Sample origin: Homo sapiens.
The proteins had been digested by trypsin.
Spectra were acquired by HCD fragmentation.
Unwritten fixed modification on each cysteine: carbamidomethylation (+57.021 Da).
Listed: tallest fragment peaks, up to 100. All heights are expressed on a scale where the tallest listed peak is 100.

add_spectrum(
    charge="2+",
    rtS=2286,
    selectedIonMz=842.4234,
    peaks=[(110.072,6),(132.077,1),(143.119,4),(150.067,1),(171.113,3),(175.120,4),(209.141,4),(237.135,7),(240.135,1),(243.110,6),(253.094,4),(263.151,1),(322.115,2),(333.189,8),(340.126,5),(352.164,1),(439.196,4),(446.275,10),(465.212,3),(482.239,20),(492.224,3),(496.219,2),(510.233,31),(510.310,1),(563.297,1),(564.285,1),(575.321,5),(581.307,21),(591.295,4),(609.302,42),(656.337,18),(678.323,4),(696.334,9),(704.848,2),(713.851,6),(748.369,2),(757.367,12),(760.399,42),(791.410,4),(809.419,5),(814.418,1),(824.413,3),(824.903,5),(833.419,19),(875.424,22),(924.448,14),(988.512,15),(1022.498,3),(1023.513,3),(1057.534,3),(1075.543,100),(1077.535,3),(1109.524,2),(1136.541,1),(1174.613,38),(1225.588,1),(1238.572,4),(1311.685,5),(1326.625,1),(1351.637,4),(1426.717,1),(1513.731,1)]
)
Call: GLSDHVSLDGQELGTR
P(correct): 0.99
Calculated mass: 1682.8224 Da
Share of listed intensity explained: 92%
Protein: SH3 domain-binding protein 5-like (SH3BP5L, Q7L8J4)
Species: Homo sapiens
Neutral mass: 1682.832 Da
Peak annotations:
immonium H: 110.072
a2: 143.119
b2: 171.113
y1: 175.120
int HV-CO: 209.141
int HV: 237.135
b3-H2O: 240.135
int DH: 253.094
int SDH-H2O: 322.115
y3: 333.189
int SDH: 340.126
int DHV: 352.164
int SDHV: 439.196
y4: 446.275
a5: 482.239
b5-H2O: 492.224
b5: 510.233
y5: 575.321
a6: 581.307
b6-H2O: 591.295
b6: 609.302
y12 2+: 656.337
b7-H2O: 678.323
b7: 696.334
b14 2+: 704.848
y13 2+: 713.851
y14-H2O 2+: 748.369
y14 2+: 757.367
y7: 760.399
b8-H2O: 791.410
b8: 809.419
precursor-H2O 2+: 833.419
y8: 875.424
b9: 924.448
y9: 988.512
y10-H2O: 1057.534
y10: 1075.543
b11: 1109.524
y11: 1174.613
b12: 1238.572
y12: 1311.685
y14: 1513.731